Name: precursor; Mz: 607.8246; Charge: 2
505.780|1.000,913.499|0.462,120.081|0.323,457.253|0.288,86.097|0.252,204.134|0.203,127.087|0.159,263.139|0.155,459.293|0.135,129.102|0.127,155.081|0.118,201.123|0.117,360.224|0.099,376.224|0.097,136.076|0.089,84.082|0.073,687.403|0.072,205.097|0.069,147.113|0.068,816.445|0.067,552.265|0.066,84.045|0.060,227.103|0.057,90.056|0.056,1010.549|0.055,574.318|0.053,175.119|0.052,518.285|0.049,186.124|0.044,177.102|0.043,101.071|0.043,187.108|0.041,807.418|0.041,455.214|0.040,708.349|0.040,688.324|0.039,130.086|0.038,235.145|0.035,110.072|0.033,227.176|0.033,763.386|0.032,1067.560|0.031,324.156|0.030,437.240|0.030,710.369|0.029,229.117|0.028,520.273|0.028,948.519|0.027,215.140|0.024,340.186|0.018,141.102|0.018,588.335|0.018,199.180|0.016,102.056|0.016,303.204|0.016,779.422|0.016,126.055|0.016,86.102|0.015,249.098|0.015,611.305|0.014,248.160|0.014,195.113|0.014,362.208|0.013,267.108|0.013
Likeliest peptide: FGPPEIDVGVGK, probability 99%
Modified residues: none | Elemental formula: C56H87N13O17 | Monoisotopic mass: 1213.6343 Da | Bonds covered: 10 of 11 | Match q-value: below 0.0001 | Species: Myxococcus xanthus | Measured neutral mass: 1213.635 Da | Residues the ladder does not order: F1-G2
Explained peaks:
ion	m/z
imm E-H2O	84.045
imm K-NH3	84.082
imm L/I	86.097
imm E	102.056
imm F	120.081
int GP-CO	127.087
y1-H2O	129.102
y1-NH3	130.086
y1	147.113
int GP	155.081
a2	177.102
y2-H2O	186.124
y2-NH3	187.108
int PP	195.113
int ID-CO	201.123
y2	204.134
b2	205.097
int PE	227.103
int ID	229.117
y3	303.204
int PPE	324.156
int PEI	340.186
y4	360.224
int PPEI	437.240
int PEID	455.214
y9++	457.253
y5	459.293
y10++	505.780
int PPEID	552.265
y6	574.318
int PEIDVG	611.305
y7	687.403
y8	816.445
y9	913.499
y10	1010.549

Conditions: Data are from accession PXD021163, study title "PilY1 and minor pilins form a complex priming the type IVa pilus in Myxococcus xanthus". The sample derives from Myxococcus xanthus DK 1622. Experimental condition: strain: DK1622 derivative. Proteolysis was carried out with trypsin. Instrument: Q Exactive.